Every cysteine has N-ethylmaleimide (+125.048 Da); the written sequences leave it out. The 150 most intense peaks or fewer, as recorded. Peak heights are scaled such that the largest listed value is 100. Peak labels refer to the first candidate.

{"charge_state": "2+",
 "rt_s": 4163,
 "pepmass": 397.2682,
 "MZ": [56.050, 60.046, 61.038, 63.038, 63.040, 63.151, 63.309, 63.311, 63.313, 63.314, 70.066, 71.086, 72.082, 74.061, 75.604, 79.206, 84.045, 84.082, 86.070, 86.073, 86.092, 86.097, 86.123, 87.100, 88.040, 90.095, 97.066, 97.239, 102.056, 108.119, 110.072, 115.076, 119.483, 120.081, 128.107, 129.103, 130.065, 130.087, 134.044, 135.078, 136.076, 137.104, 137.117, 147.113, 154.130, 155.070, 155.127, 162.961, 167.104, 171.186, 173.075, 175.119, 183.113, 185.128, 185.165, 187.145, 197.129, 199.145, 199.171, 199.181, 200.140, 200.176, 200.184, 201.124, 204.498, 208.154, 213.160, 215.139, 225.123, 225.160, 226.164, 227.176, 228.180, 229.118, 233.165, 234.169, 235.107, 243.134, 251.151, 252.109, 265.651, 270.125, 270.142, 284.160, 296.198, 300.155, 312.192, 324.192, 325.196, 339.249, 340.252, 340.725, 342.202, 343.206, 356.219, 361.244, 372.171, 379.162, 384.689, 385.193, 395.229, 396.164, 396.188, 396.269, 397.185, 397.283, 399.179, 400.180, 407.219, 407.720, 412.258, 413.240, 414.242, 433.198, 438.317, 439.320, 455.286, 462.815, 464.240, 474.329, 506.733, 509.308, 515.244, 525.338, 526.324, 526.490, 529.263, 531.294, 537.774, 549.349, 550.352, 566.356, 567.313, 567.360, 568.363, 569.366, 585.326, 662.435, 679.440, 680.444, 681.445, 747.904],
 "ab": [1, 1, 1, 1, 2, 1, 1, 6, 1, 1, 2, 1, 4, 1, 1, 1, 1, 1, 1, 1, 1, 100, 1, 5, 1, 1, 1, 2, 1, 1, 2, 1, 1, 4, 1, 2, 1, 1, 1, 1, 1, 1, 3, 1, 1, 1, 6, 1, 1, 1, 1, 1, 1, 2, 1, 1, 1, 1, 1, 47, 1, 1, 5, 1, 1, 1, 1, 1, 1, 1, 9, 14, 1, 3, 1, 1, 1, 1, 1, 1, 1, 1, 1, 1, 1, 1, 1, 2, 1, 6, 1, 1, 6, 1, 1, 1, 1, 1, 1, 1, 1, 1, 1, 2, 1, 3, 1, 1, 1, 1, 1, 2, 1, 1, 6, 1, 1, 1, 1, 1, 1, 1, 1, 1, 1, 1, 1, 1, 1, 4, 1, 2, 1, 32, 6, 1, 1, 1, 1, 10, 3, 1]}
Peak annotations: 155.127 (y1 +K(+8)); 226.164 (y2 +A); 339.249 (y3 +L); 438.317 (y4 +V); 567.360 (y5 +E); 680.444 (y6 +L); 340.725 (y6^2+); 227.176 (b2 +LL); 356.219 (b3 +E); 455.286 (b4 +V); 137.117 (y1-H2O); 208.154 (y2-H2O); 549.349 (y5-H2O); 662.435 (y6-H2O); 199.181 (a2); 185.128 (internal-LA); 185.165 (internal-VL-CO); 201.124 (internal-EV-CO); 213.160 (internal-VL); 215.139 (internal-LE-CO); 225.123 (internal-LE-H2O); 229.118 (internal-EV); 243.134 (internal-LE); 324.192 (internal-LEV-H2O); 342.202 (internal-LEV); 413.240 (internal-EVLA); 72.082 (immonium V); 84.045 (immonium E-H2O); 86.097 (immonium L/I); 102.056 (immonium E); 87.100 (immonium L/I M+1); 200.184 (a2 M+1); 228.180 (b2 M+1); 325.196 (internal-LEV-H2O M+1); 340.252 (y3 M+1); 343.206 (internal-LEV M+1); 414.242 (internal-EVLA M+1); 439.320 (y4 M+1); 550.352 (y5-H2O M+1); 568.363 (y5 M+1); 569.366 (y5 M+2); 681.445 (y6 M+1)
Peptide call: LLEVLAK(+8)
Match probability: 99%
PTMs: a heavy SILAC label on K7; Theoretical neutral mass: 792.5200 Da; Explained intensity: 81%; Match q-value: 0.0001; Protein: GTPase-GDP dissociation stimulator vimar (vimar, A1Z6S7); Protein positions: 362-368; Taxon: Drosophila melanogaster; Neutral mass: 792.522 Da

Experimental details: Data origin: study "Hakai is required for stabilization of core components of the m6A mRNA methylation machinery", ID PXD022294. Organism of origin: Drosophila melanogaster. Proteins were digested with trypsin. For these measurements the instrument was Q Exactive Plus and fragmentation was done by HCD.